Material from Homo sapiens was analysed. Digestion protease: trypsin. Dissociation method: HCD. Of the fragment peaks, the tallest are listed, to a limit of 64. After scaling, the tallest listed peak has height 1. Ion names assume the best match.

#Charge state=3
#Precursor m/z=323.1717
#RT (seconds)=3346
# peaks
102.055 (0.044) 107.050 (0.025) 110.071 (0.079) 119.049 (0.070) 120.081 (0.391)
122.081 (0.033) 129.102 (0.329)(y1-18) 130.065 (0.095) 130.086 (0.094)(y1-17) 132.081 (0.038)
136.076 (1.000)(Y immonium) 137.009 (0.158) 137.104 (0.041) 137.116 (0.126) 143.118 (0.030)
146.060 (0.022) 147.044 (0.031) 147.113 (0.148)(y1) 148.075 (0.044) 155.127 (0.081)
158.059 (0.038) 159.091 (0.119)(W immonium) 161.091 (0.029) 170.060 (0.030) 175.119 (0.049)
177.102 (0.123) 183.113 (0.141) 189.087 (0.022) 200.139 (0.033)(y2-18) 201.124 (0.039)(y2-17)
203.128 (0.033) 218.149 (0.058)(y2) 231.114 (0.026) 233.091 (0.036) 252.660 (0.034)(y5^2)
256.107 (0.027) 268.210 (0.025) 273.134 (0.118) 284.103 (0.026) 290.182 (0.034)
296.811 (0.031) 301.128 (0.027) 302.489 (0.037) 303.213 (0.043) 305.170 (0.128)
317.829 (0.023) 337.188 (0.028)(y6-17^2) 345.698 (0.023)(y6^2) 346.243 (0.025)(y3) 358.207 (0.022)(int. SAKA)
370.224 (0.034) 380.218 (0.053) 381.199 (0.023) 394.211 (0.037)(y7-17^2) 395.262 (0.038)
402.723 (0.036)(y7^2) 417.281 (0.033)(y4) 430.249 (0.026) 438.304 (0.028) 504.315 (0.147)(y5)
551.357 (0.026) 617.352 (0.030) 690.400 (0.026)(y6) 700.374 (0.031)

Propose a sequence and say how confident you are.
YNWSAKAK, 99%

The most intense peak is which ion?
Ion: Y immonium. m/z: 136.076. Corresponds to the immonium ion of tyrosine.

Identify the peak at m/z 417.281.
The peak at m/z 417.281 comes from y4, that is, the last 4 residues (AKAK), charge 1+.